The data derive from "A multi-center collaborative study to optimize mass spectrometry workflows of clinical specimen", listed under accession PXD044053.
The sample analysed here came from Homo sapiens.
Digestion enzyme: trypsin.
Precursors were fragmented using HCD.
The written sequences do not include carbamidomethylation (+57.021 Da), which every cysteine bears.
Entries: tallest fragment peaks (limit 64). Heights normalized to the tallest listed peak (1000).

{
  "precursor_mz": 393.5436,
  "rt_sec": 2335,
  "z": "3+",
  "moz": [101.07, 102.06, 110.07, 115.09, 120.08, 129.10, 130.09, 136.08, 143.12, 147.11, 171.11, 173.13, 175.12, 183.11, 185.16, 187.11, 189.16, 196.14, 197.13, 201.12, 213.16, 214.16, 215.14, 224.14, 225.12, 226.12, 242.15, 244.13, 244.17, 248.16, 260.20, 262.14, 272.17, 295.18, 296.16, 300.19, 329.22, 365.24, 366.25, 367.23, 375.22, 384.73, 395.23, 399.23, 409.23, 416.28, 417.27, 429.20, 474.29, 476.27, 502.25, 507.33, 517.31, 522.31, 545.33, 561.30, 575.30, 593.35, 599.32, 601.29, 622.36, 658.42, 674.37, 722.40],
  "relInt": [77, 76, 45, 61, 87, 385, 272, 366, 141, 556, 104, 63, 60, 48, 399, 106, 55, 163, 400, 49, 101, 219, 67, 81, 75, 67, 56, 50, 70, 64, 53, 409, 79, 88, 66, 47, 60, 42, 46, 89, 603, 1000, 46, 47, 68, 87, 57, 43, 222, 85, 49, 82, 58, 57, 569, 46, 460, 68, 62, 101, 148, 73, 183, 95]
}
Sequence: LEDVEALHPR - moderate
Assigned peaks: y6 722.40; y2 272.17; immonium E 102.06; b2-H2O 225.12; y5 593.35; y3 409.23; a2 215.14; y1 175.12; y4 522.31; immonium H 110.07